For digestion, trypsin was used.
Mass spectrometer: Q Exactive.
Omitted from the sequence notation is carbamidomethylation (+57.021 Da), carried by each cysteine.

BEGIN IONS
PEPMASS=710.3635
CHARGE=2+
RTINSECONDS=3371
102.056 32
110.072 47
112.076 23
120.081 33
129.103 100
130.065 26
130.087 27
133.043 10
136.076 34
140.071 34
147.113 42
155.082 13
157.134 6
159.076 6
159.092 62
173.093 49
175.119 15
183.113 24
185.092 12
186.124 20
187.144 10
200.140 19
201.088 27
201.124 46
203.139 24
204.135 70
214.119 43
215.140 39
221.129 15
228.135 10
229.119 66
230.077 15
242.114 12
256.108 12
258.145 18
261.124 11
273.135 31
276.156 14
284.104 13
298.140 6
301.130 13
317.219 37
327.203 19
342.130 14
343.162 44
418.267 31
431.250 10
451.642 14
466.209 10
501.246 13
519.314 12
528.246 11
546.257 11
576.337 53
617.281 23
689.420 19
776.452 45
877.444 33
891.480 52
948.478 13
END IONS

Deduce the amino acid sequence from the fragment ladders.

With a charge of 2+, the precursor at m/z 710.3635 amounts to 1418.712 Da as a neutral molecule.

y ladder, read from the C-terminal end, beginning with water plus a proton (19.018):
y1 147.113: +128.095 = K
y2 204.135: +57.022 = G
y3 317.219: +113.084 = L/I
y4 418.267: +101.048 = T
y5 519.314: +101.047 = T
y6 576.337: +57.023 = G
y7 689.420: +113.083 = L/I
y8 776.452: +87.032 = S
y9 891.480: +115.028 = D
Last y ion to MH+: 528.24 = a gap (residues unknown)

b series, reading in from the N-terminus, initial value a proton (1.007):
b2 229.119: +228.112 = maybe D + L/I, or E + V, or M + P; order not shown
b3 343.162: +114.043 = N

Across the two ladders, b 343.162 to the complement of y 891.480: 186.09 = W

Result: <228.112>NWDSLGTTLGK, incomplete where a mass is shown. L stands for leucine or isoleucine, which have the same mass.

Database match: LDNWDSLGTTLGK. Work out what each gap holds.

The gap of 228.112 is LD, calculated 228.111.
The whole peptide comes to 1418.704 Da, against 1418.712 measured.

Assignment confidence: 99%
Marked peaks: 129.10 (y1-H2O), 130.09 (y1-NH3), 147.11 (y1), 159.09 (imm. W), 186.12 (y2-H2O), 201.12 (a2), 204.14 (y2), 229.12 (b2), 258.15 (int. SLG), 317.22 (y3), 343.16 (b3), 418.27 (y4), 519.31 (y5), 576.34 (y6), 689.42 (y7), 776.45 (y8), 891.48 (y9)